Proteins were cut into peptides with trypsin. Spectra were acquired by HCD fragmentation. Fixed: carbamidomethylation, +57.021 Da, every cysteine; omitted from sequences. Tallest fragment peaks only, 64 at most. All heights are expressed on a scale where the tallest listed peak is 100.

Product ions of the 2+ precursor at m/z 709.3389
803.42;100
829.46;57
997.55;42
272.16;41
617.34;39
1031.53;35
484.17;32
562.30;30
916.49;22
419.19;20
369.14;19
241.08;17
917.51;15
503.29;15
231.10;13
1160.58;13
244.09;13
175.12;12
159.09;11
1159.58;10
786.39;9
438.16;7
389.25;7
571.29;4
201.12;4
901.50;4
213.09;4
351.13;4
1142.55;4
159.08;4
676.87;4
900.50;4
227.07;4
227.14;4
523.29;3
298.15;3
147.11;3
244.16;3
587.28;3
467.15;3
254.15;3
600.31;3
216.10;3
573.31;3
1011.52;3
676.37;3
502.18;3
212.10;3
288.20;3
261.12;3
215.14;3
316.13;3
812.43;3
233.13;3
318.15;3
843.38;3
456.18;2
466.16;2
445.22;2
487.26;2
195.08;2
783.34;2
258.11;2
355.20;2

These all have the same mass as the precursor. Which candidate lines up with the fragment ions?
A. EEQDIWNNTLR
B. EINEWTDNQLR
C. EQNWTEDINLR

Answer: A
The counts of b and y ions that match are 10 for A, 2 for B and 4 for C.

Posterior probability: 99%
Marked peaks: 175.12 y1; 288.20 y2; 389.25 y3; 503.29 y4; 617.34 y5; 803.42 y6; 916.49 y7; 1031.53 y8; 1159.58 y9; 502.18 b4; 600.31 y5-NH3; 786.39 y6-NH3; 1142.55 y9-NH3; 571.29 y9-H2O^2; 241.08 b2-H2O; 369.14 b3-H2O; 484.17 b4-H2O; 231.10 a2; 215.14 internal TL; 216.10 internal NT; 244.09 internal QD; 258.11 internal EQ; 159.09 W immonium; 1160.58 y9 13C
Another precursor seems to contribute: TGLM(+15.99)PAPGLPNGFK (2+), giving 147.11 y1; 159.08 b2; 272.16 b3; 419.19 b4; 562.30 y5; 829.46 y8; 900.50 y9; 997.55 y10